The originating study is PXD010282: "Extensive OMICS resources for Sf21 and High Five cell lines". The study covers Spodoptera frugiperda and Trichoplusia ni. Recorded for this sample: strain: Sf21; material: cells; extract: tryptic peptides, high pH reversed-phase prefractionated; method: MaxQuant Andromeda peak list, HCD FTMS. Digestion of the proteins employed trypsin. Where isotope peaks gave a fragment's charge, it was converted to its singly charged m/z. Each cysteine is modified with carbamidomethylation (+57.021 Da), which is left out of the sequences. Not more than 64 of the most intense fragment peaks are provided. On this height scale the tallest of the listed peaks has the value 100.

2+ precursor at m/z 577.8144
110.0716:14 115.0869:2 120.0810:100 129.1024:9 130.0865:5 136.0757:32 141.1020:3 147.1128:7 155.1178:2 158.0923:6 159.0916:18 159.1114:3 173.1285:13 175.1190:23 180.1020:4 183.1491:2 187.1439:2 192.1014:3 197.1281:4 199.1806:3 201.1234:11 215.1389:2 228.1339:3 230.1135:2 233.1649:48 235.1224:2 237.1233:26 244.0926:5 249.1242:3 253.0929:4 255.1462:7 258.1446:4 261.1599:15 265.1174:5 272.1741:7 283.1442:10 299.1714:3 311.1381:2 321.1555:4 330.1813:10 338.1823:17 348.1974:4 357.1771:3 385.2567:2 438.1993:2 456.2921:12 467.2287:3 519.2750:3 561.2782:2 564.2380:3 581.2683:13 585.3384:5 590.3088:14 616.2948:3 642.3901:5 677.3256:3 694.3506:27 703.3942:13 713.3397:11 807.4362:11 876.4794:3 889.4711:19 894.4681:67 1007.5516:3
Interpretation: FLSILNEYR 0.99
PTMs: none; Monoisotopic mass: 1153.6132 Da; Backbone bonds with an ion: 8 of 8; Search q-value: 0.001; Cleavage: one end was not made by the enzyme; Residues the ladder does not order: none
Identified fragments: 175.1190 y1; 338.1823 y2; 467.2287 y3; 581.2683 y4; 694.3506 y5; 807.4362 y6; 894.4681 y7; 1007.5516 y8; 261.1599 b2; 158.0923 y1-NH3; 321.1555 y2-NH3; 564.2380 y4-NH3; 677.3256 y5-NH3; 330.1813 b3-H2O; 233.1649 a2; 173.1285 int LS-CO; 201.1234 int LS; 228.1339 int LN; 244.0926 int NE; 357.1771 int LNE; 120.0810 imm. F; 136.0757 imm. Y